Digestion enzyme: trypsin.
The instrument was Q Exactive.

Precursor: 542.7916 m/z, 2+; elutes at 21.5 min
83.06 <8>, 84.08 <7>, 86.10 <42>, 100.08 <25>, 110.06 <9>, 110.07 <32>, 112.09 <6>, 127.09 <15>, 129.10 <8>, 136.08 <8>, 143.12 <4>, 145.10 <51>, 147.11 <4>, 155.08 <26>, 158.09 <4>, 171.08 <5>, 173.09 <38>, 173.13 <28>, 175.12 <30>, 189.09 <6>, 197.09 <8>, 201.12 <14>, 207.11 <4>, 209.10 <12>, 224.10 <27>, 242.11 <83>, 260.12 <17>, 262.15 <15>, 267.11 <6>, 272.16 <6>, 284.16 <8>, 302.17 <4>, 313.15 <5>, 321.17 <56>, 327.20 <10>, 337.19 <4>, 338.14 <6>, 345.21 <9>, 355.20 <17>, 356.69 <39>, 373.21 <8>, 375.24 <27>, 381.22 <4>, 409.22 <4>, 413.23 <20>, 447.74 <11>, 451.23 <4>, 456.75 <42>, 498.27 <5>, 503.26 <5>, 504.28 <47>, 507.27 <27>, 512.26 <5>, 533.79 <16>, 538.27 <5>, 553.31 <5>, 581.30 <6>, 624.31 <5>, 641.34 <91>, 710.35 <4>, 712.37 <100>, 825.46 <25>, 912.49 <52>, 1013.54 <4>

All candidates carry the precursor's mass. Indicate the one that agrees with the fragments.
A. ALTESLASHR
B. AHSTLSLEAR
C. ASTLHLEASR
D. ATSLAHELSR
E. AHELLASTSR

Option D. Ion matches (b and y): 3 for A, 4 for B, 10 for C, 19 for D and 7 for E.

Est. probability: 99%
Peak assignments: imm. L/I at 86.10; imm. H at 110.07; imm. R-NH3 at 112.09; a2 at 145.10; b2-H2O at 155.08; y1-NH3 at 158.09; internal TS-H2O at 171.08; b2 at 173.09; internal SL-CO at 173.13; y1 at 175.12; internal TS at 189.09; internal SL at 201.12; internal AH at 209.10; b3-H2O at 242.11; b3 at 260.12; y2 at 262.15; internal HE at 267.11; internal SLA at 272.16; internal TSL-H2O at 284.16; internal TSL at 302.17; y5++ at 321.17; internal AHE at 338.14; a4 at 345.21; b4-H2O at 355.20; y6++ at 356.69; b4 at 373.21; y3 at 375.24; internal SLAH at 409.22; y7++ at 413.23; y8-H2O++ at 447.74; internal LAHE at 451.23; y8++ at 456.75; y9-H2O++ at 498.27; y4 at 504.28; y9++ at 507.27; parent-H2O++ at 533.79; a6 at 553.31; b6 at 581.30; y5-NH3 at 624.31; y5 at 641.34; b7 at 710.35; y6 at 712.37; y7 at 825.46; y8 at 912.49; y9 at 1013.54